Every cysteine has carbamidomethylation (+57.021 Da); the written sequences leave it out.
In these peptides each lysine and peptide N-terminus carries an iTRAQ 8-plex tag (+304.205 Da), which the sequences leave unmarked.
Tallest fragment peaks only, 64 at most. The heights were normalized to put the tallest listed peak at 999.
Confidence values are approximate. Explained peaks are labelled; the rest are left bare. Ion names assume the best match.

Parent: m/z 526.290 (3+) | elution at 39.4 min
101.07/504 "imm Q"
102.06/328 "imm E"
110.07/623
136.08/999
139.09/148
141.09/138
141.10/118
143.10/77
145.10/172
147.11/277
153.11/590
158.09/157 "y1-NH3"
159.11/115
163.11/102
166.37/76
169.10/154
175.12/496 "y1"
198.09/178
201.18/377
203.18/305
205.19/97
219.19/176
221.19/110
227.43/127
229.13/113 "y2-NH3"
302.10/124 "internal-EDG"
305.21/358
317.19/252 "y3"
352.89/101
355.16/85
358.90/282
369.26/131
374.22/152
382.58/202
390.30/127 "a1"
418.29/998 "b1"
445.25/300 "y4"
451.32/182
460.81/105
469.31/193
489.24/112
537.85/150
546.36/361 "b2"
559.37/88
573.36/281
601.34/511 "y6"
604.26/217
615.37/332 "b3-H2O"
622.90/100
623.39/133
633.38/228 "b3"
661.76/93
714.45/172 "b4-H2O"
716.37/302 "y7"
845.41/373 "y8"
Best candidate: LQSVEDGVQAAR [0.99]
Formula: C59[13C]7H113N20[15N]O23 | Theoretical neutral mass: 1575.8523 Da | Intensity explained: 42% | Backbone bonds with an ion: 9 of 11 | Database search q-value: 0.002 | From protein: Cytoskeleton associated protein 4 (CKAP4, A0A452FAH1) | Protein positions: 403-414 | Taxon: Capra hircus | Observed mass: 1575.848 Da | Order taken from the database: G7-V8

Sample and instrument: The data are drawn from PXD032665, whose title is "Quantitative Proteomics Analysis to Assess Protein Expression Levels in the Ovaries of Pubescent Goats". The material is from Capra hircus. The peptides result from digestion with trypsin. MS/MS acquired on Q Exactive HF.